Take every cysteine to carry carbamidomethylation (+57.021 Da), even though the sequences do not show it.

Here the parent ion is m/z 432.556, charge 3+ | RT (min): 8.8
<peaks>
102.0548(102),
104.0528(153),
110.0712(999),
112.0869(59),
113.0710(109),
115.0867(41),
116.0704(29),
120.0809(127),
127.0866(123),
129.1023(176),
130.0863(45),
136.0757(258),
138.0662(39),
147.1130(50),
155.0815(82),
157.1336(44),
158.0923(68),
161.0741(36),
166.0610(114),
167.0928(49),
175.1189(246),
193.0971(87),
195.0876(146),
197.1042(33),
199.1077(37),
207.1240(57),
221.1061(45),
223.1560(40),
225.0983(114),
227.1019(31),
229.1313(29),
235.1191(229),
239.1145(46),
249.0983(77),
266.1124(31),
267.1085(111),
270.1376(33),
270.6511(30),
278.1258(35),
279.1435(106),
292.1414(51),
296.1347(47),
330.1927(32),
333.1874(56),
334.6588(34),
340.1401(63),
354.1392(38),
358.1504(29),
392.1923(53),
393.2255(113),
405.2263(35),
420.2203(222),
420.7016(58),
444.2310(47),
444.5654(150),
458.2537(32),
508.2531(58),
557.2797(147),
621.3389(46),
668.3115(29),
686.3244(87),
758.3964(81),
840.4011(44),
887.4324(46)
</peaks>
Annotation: 102.0548 (imm(E)), 110.0712 (imm(H)), 112.0869 (imm(R-NH3)), 120.0809 (imm(F)), 157.1336 (a2), 158.0923 (y1-NH3), 175.1189 (y1), 278.1258 (internal ASH-H2O), 296.1347 (internal ASH), 354.1392 (internal SHE), 393.2255 (y3), 508.2531 (y4), 621.3389 (y5), 758.3964 (y6), 887.4324 (y7)
Possible sequences:
1. IASHEHIDAFR (confidence 90%)
Modified residues: none | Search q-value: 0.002 | Observed mass: 1294.646 Da

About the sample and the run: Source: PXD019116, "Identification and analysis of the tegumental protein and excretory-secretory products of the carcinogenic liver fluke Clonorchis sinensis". Species listed for the study: Rattus norvegicus and Clonorchis sinensis. Conditions of this sample: time: adult stage. Protease for the digest: trypsin. The instrument was LTQ Orbitrap Elite.